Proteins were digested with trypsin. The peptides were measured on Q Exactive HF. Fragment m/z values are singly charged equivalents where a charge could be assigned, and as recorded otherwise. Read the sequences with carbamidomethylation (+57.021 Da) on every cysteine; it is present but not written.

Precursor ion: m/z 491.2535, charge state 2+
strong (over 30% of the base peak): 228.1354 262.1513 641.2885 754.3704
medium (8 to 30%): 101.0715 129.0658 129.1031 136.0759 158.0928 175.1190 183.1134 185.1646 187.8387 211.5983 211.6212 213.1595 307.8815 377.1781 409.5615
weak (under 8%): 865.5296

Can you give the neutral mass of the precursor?
Mass (neutral) 980.492 Da, computed as (m/z − 1.00728) × 2.

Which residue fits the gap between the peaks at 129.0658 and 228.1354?
Gap: 99.0696 | Match: valine (V) | Residue mass: 99.0684

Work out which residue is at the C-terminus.
Arginine, symbol R.

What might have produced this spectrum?
* GAVLTYDSR, 99%

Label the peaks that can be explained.
ion	m/z
y2	262.1513
y5	641.2885
b3	228.1354
y6	754.3704
a2	101.0715
internal-VL-CO	185.1646
b2	129.0658
imm(Y)	136.0759
y1-NH3	158.0928
internal-VL	213.1595
y1	175.1190
y3	377.1781

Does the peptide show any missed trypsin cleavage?
Zero.